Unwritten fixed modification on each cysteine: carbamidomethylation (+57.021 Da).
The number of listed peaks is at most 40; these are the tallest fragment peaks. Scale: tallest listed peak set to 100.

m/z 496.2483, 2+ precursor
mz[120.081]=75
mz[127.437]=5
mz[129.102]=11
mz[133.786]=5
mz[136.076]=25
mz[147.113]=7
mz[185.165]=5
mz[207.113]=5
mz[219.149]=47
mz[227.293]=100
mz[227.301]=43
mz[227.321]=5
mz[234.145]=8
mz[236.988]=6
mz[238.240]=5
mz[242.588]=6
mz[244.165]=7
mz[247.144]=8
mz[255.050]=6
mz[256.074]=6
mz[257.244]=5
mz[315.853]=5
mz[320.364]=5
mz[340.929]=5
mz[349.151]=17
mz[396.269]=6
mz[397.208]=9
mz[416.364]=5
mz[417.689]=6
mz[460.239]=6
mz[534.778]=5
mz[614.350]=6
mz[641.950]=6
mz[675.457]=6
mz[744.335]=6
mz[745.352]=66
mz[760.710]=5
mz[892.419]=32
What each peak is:
| m/z | ion |
|---|---|
| 120.081 | immonium F |
| 129.102 | y1-H2O |
| 136.076 | immonium Y |
| 147.113 | y1 |
| 219.149 | a2 |
| 234.145 | y2 |
| 247.144 | b2 |
| 349.151 | int FSN |
| 397.208 | y3 |
| 745.352 | y6 |
| 892.419 | y7 |
Assignment: VFSNFYSK (prob. 98%)
Formula: C48H66N10O13
Theoretical neutral mass: 990.4811 Da
Precursor error: +1.0 ppm
Intensity explained: 52%
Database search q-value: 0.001
Source protein: Vasoactive intestinal polypeptide receptor 2 (VIPR2, P41587)
Order not fixed by the main ion series: S3-F5

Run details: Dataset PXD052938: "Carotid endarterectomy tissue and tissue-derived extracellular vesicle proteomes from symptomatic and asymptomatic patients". Source organism: Homo sapiens. Proteins were subjected to digestion with trypsin. The spectra come from Orbitrap Exploris 480, and fragmentation was by HCD.